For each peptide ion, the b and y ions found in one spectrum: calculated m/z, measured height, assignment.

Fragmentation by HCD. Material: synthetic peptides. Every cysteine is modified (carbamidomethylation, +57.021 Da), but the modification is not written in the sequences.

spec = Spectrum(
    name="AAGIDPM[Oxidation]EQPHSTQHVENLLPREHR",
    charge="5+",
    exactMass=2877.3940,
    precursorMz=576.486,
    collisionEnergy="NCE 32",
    mz_array=np.array([143.08, 175.12, 200.10, 312.18, 313.19, 428.21, 467.26, 517.80, 543.63, 572.64, 582.32, 618.32, 631.85, 650.67, 693.36, 700.38, 736.37, 764.41, 785.39, 814.93, 817.74, 856.08, 856.42, 858.45, 926.98, 975.51]),
    intensity_array=np.array([82, 51, 48, 45, 9, 8, 22, 16, 7, 19, 45, 33, 50, 100, 11, 60, 44, 37, 57, 29, 75, 24, 25, 56, 15, 74]),
    assignment=["b2", "y1", "b3", "y2", "b4", "b5", "y11³⁺", "y8²⁺", "y13³⁺", "y14³⁺", "y9²⁺", "y15³⁺", "y10²⁺", "y16³⁺", "y17³⁺", "y11²⁺", "y18³⁺", "y12²⁺", "y19³⁺", "y13²⁺", "y20³⁺", "y21³⁺", "b23³⁺", "y14²⁺", "y15²⁺", "y16²⁺"]
)

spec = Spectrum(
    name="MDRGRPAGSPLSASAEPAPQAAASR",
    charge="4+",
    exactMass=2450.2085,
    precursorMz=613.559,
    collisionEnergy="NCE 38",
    mz_array=np.array([175.12, 262.15, 333.19, 350.69, 386.21, 403.18, 404.23, 409.21, 434.74, 464.72, 475.26, 513.25, 569.79, 603.32, 613.81, 616.30, 648.83, 683.34, 692.34, 700.37, 713.87, 727.86, 771.41, 784.39, 792.38, 840.91, 841.41, 868.46, 876.43]),
    intensity_array=np.array([10, 5, 5, 71, 4, 3, 11, 5, 5, 13, 41, 4, 26, 25, 20, 3, 20, 46, 38, 100, 38, 40, 14, 3, 86, 12, 8, 65, 9]),
    assignment=["y1", "y2", "y3", "y7²⁺", "y8²⁺", "b3", "y4", "b12³⁺", "y9²⁺", "b9²⁺", "y5", "b10²⁺", "b11²⁺", "y6", "y13²⁺", "b5", "b13²⁺", "b21³⁺", "b14²⁺", "y7", "y15²⁺", "b15²⁺", "y8", "b7", "b16²⁺", "b17²⁺", "b8", "y9", "b18²⁺"]
)

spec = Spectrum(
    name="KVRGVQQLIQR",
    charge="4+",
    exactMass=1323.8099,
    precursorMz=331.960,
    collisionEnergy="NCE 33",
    mz_array=np.array([175.12, 228.17, 270.68, 303.18, 334.71, 384.27, 398.74, 416.26, 529.35, 540.36, 668.42]),
    intensity_array=np.array([100, 12, 23, 96, 38, 14, 9, 84, 6, 11, 22]),
    assignment=["y1", "b2", "b5²⁺", "y2", "b6²⁺", "b3", "b7²⁺", "y3", "y4", "b5", "b6"]
)

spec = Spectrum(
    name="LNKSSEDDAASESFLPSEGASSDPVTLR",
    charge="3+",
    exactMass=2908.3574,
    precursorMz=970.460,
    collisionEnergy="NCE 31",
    mz_array=np.array([175.12, 228.13, 288.20, 356.23, 389.25, 480.72, 585.37, 624.27, 658.33, 659.34, 667.79, 700.40, 714.87, 774.36, 787.43, 874.46, 889.39, 945.50, 960.43, 1002.52, 1031.46, 1118.50, 1131.56, 1218.60, 1247.54, 1315.65, 1334.57, 1428.73, 1481.64, 1594.72]),
    intensity_array=np.array([12, 4, 3, 3, 4, 4, 92, 3, 49, 11, 6, 7, 8, 6, 11, 24, 5, 10, 6, 38, 14, 3, 11, 15, 4, 100, 5, 8, 8, 10]),
    assignment=["y1", "b2", "y2", "b3", "y3", "b9²⁺", "y5", "b12²⁺", "y13²⁺", "b6", "b13²⁺", "y6", "y14²⁺", "b7", "y7", "y8", "b8", "y9", "b9", "y10", "b10", "b11", "y11", "y12", "b12", "y13", "b13", "y14", "b14", "b15"]
)

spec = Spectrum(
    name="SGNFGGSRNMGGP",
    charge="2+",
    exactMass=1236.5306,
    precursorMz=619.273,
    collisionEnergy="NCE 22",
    mz_array=np.array([116.07, 173.09, 230.11, 504.72, 533.23, 561.74, 1008.43, 1065.45, 1122.47]),
    intensity_array=np.array([36, 19, 18, 13, 14, 100, 20, 13, 34]),
    assignment=["y1", "y2", "y3", "b10²⁺", "b11²⁺", "b12²⁺", "b10", "b11", "b12"]
)

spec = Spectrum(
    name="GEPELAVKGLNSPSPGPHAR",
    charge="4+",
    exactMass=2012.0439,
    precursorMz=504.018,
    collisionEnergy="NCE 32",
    mz_array=np.array([175.12, 187.07, 240.64, 317.67, 383.21, 409.72, 439.91, 453.23, 480.27, 496.61, 534.30, 537.29, 577.32, 595.31, 609.67, 634.34, 659.35, 708.89, 721.37, 744.41, 800.95, 818.43, 865.47, 905.46, 1019.50]),
    intensity_array=np.array([16, 23, 21, 61, 13, 25, 10, 19, 20, 9, 13, 31, 9, 12, 6, 100, 22, 6, 26, 11, 11, 35, 7, 6, 6]),
    assignment=["y1", "b2", "y4²⁺", "y6²⁺", "y3", "y8²⁺", "y13³⁺", "y9²⁺", "y4", "y15³⁺", "y16³⁺", "y5", "y17³⁺", "y12²⁺", "y18³⁺", "y6", "y13²⁺", "y14²⁺", "y7", "y15²⁺", "y16²⁺", "y8", "y17²⁺", "y9", "y10"]
)

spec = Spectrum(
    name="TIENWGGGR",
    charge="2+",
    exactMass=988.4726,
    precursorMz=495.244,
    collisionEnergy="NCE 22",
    mz_array=np.array([175.12, 215.14, 232.14, 266.63, 289.16, 323.66, 344.18, 346.18, 388.18, 444.72, 458.22, 532.26, 644.30, 646.31, 775.35, 888.43]),
    intensity_array=np.array([1, 40, 1, 1, 4, 1, 6, 21, 7, 5, 3, 11, 4, 22, 100, 1]),
    assignment=["y1", "b2", "y2", "y5²⁺", "y3", "y6²⁺", "b3", "y4", "y7²⁺", "y8²⁺", "b4", "y5", "b5", "y6", "y7", "y8"]
)

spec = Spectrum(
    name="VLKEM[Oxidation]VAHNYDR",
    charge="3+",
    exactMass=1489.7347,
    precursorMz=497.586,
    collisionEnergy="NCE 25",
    mz_array=np.array([175.12, 213.16, 352.66, 453.21, 462.75, 511.23, 567.25, 575.75, 617.33, 639.80, 658.82, 696.34, 704.31, 775.35, 787.44]),
    intensity_array=np.array([7, 14, 7, 3, 2, 2, 12, 23, 2, 100, 9, 29, 11, 5, 2]),
    assignment=["y1", "b2", "y5²⁺", "y3", "b8²⁺", "y8²⁺", "y4", "y9²⁺", "b5", "y10²⁺", "b11²⁺", "y11²⁺", "y5", "y6", "b7"]
)

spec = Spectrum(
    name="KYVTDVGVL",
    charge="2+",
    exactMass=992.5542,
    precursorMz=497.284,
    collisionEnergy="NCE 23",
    mz_array=np.array([132.10, 231.17, 288.19, 292.17, 353.69, 382.20, 387.26, 391.23, 431.74, 492.28, 502.29, 603.33, 607.31, 706.38, 763.40, 862.47]),
    intensity_array=np.array([58, 6, 3, 1, 3, 9, 1, 4, 4, 1, 1, 1, 5, 12, 99, 100]),
    assignment=["y1", "y2", "y3", "b2", "b6²⁺", "b7²⁺", "y4", "b3", "b8²⁺", "b4", "y5", "y6", "b5", "b6", "b7", "b8"]
)

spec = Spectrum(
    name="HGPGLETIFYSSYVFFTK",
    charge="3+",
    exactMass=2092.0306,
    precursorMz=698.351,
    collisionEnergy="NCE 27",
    mz_array=np.array([147.11, 248.16, 296.15, 346.67, 349.16, 395.23, 403.21, 462.25, 476.75, 489.75, 542.30, 558.28, 571.28, 591.29, 601.80, 641.37, 644.82, 645.31, 692.34, 776.38, 804.43, 805.42, 891.46, 952.49, 978.49, 1115.55, 1141.56, 1202.58, 1288.62, 1289.62, 1452.68, 1551.75]),
    intensity_array=np.array([6, 14, 3, 20, 2, 16, 20, 9, 19, 2, 28, 8, 4, 20, 9, 22, 3, 3, 62, 2, 24, 100, 70, 87, 96, 10, 50, 3, 29, 25, 2, 2]),
    assignment=["y1", "y2", "b6²⁺", "b7²⁺", "b4", "y3", "b8²⁺", "b5", "b9²⁺", "y8²⁺", "y4", "b10²⁺", "y9²⁺", "b6", "b11²⁺", "y5", "y10²⁺", "b12²⁺", "b7", "b14²⁺", "y6", "b8", "y7", "b9", "y8", "b10", "y9", "b11", "y10", "b12", "b13", "b14"]
)

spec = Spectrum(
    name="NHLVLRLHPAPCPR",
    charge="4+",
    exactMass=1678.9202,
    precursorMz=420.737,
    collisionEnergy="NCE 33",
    mz_array=np.array([175.12, 252.11, 265.13, 272.17, 328.53, 349.18, 360.89, 365.19, 367.23, 423.77, 432.20, 464.26, 476.95, 492.30, 522.63, 529.26, 540.82, 576.34, 577.35, 600.29, 608.84, 658.37, 697.35, 714.92, 846.53, 983.59]),
    intensity_array=np.array([8, 17, 22, 14, 4, 2, 2, 7, 5, 6, 11, 2, 1, 28, 1, 100, 1, 2, 1, 8, 2, 2, 4, 1, 6, 1]),
    assignment=["y1", "b2", "y4²⁺", "y2", "b8³⁺", "y6²⁺", "b9³⁺", "b3", "b6²⁺", "b7²⁺", "y3", "b4", "y12³⁺", "b8²⁺", "y13³⁺", "y4", "b9²⁺", "b10²⁺", "b5", "y5", "y10²⁺", "y11²⁺", "y6", "y12²⁺", "b7", "b8"]
)

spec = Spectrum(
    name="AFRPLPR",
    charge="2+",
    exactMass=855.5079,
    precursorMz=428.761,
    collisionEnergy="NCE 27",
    mz_array=np.array([175.12, 219.11, 241.66, 272.17, 293.18, 319.71, 341.71, 375.21, 393.24, 472.27, 482.31, 585.35, 638.41, 682.40]),
    intensity_array=np.array([20, 15, 3, 9, 1, 5, 1, 31, 3, 2, 100, 41, 4, 9]),
    assignment=["y1", "b2", "y4²⁺", "y2", "b5²⁺", "y5²⁺", "b6²⁺", "b3", "y6²⁺", "b4", "y4", "b5", "y5", "b6"]
)

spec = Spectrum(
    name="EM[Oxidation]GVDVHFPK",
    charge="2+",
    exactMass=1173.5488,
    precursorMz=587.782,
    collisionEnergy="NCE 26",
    mz_array=np.array([147.11, 244.17, 277.09, 334.11, 391.23, 392.67, 421.23, 433.18, 449.74, 523.26, 528.29, 548.20, 627.36, 647.27, 742.39, 784.33, 841.46, 898.48, 931.40, 1028.45, 1045.51]),
    intensity_array=np.array([8, 82, 19, 4, 38, 1, 1, 7, 15, 18, 19, 5, 28, 2, 66, 12, 10, 100, 24, 2, 4]),
    assignment=["y1", "y2", "b2", "b3", "y3", "b7²⁺", "y7²⁺", "b4", "y8²⁺", "y9²⁺", "y4", "b5", "y5", "b6", "y6", "b7", "y7", "y8", "b8", "b9", "y9"]
)

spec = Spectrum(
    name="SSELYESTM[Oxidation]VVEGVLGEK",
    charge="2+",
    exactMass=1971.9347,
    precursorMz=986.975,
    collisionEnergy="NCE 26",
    mz_array=np.array([147.11, 175.07, 276.16, 304.11, 333.18, 417.20, 446.26, 545.33, 580.26, 602.35, 709.30, 731.39, 778.88, 796.34, 830.46, 835.42, 897.38, 899.94, 929.53, 1044.42, 1076.57, 1143.49, 1177.61, 1242.56, 1264.65, 1371.60, 1393.69, 1527.69, 1556.75]),
    intensity_array=np.array([13, 4, 7, 65, 54, 69, 67, 9, 38, 53, 35, 61, 21, 11, 53, 18, 4, 4, 55, 4, 40, 13, 43, 12, 100, 4, 75, 4, 35]),
    assignment=["y1", "b2", "y2", "b3", "y3", "b4", "y4", "y5", "b5", "y6", "b6", "y7", "y14²⁺", "b7", "y8", "y15²⁺", "b8", "y16²⁺", "y9", "b9", "y10", "b10", "y11", "b11", "y12", "b12", "y13", "b14", "y14"]
)